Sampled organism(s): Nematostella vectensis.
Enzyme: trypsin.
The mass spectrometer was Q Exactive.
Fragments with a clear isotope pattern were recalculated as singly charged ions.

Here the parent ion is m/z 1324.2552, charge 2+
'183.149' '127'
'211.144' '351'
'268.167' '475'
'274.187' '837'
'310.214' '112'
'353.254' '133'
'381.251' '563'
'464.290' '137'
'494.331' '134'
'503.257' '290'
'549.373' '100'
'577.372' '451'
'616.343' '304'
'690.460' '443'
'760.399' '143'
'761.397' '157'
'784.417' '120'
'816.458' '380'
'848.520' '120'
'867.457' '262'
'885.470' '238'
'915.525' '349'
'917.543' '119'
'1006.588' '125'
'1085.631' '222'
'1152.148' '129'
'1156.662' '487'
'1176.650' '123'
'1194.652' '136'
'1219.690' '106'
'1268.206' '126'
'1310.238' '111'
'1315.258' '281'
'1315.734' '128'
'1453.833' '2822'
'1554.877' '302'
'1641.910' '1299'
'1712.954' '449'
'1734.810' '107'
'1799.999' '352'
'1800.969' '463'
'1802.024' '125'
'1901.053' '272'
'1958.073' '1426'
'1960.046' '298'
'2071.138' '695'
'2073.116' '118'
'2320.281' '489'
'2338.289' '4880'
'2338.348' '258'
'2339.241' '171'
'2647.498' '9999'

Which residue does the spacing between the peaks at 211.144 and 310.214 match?
Gap of 99.070 observed, consistent with residue mass 99.068 for valine (V).

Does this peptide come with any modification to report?
None to report.

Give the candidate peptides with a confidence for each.
#1 IPVPGILGTSASTPTVAGIVSLLNDVR | 99%

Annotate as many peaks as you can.
274.19 y2+ +VR, 503.26 y4+ +ND, 616.34 y5+ +L, 816.46 y7+ +SL, 915.53 y8+ +V, 1085.63 y10+ +GI, 1156.66 y11+ +A, 1453.83 y14+ +PTV, 1554.88 y15+ +T, 1641.91 y16+ +S, 1712.95 y17+ +A, 1800.00 y18+ +S, 1901.05 y19+ +T, 1958.07 y20+ +G, 2071.14 y21+ +L, 2338.29 y24+ +PGI, 211.14 b2+ +IP, 310.21 b3+ +V, 464.29 b5+ +PG, 577.37 b6+ +I, 690.46 b7+ +L, 848.52 b9+ +GT, 1006.59 b11+ +SA, 1194.65 b13+ +ST, 2320.28 y24-H2O+, 917.54 b10-H2O+, 1176.65 b13-H2O+, 183.15 a2+, 549.37 a6+, 1315.26 p-H2O++, 1315.73 p-NH3++, 2647.50 p+, 268.17 int(PGI), 381.25 int(PGIL)

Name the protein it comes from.
Tripeptidyl-peptidase 1 (NEMVEDRAFT_v1g242624, A7S3J9), residues 484 to 510.